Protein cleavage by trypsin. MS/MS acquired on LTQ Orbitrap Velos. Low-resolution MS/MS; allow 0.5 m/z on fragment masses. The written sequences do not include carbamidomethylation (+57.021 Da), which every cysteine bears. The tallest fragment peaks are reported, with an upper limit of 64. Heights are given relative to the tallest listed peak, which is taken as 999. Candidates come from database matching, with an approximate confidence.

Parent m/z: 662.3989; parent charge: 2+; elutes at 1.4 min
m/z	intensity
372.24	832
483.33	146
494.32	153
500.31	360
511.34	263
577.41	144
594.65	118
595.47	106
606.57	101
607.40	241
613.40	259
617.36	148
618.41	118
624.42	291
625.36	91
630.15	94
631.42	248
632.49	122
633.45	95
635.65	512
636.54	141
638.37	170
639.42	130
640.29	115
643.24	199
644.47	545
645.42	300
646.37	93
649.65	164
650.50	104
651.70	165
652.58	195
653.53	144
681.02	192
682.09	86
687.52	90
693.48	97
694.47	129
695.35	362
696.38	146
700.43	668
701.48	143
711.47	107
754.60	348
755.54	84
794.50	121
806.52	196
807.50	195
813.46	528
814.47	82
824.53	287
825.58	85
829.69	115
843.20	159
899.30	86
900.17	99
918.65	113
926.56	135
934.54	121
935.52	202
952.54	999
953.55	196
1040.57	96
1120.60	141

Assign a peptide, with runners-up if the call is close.
GILNLLSLQPAGK - very strong

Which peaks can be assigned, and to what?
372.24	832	y4
483.33	146	a5
494.32	153	b5-NH3
500.31	360	y5
511.34	263	b5
577.41	144	y11²⁺
594.65	118	unassigned
595.47	106	unassigned
606.57	101	unassigned
607.40	241	b6-NH3
613.40	259	y6
617.36	148	unassigned
618.41	118	unassigned
624.42	291	b6
625.36	91	b6+i
630.15	94	unassigned
631.42	248	unassigned
632.49	122	unassigned
633.45	95	unassigned
635.65	512	unassigned
636.54	141	unassigned
638.37	170	unassigned
639.42	130	unassigned
640.29	115	unassigned
643.24	199	unassigned
644.47	545	unassigned
645.42	300	unassigned
646.37	93	unassigned
649.65	164	unassigned
650.50	104	unassigned
651.70	165	unassigned
652.58	195	unassigned
653.53	144	unassigned
681.02	192	unassigned
682.09	86	unassigned
687.52	90	unassigned
693.48	97	b7-H2O
694.47	129	b7-NH3
695.35	362	unassigned
696.38	146	unassigned
700.43	668	y7
701.48	143	y7+i
711.47	107	b7
754.60	348	unassigned
755.54	84	unassigned
794.50	121	unassigned
806.52	196	b8-H2O
807.50	195	unassigned
813.46	528	y8
814.47	82	y8+i
824.53	287	b8
825.58	85	b8+i
829.69	115	unassigned
843.20	159	unassigned
899.30	86	unassigned
900.17	99	unassigned
918.65	113	unassigned
926.56	135	y9
934.54	121	b9-H2O
935.52	202	unassigned
952.54	999	b9
953.55	196	b9+i
1040.57	96	y10
1120.60	141	b11